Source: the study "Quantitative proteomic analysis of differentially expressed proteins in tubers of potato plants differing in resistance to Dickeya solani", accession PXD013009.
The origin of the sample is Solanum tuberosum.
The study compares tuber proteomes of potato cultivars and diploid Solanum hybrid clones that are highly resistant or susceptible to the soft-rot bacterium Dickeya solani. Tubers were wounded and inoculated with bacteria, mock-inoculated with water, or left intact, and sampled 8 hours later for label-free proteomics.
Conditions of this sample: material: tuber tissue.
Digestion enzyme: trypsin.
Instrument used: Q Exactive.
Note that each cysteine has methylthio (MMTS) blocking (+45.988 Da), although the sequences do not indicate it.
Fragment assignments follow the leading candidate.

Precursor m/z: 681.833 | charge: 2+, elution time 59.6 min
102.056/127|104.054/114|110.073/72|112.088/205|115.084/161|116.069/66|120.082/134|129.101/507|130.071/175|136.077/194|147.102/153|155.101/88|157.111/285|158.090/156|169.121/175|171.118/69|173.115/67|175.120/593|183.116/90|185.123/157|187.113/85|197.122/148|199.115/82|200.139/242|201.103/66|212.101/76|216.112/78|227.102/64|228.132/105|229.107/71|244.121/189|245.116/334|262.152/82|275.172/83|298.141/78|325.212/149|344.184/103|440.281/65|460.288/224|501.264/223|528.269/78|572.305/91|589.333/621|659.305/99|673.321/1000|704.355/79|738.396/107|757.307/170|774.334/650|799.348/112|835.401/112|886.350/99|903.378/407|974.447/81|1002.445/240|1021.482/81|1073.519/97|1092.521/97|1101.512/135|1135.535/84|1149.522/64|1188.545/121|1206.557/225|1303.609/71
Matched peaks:
y1 175.120
y2 262.152
y4 460.288
y5 589.333
y6 704.355
y7 835.401
y8 1021.482
y9 1092.521
y10 1149.522
y11 1206.557
b5 528.269
b6 659.305
b7 774.334
b8 903.378
b9 1002.445
b10 1101.512
b11 1188.545
y1-NH3 158.090
y5-NH3 572.305
b7-NH3 757.307
b8-NH3 886.350
a9 974.447
a10 1073.519
parent-NH3++ 673.321
immonium E 102.056
immonium M 104.054
immonium R-NH3 112.088
ID: RGGAWMDEVVSR
Estimated confidence: 99%
Monoisotopic mass: 1361.6510 Da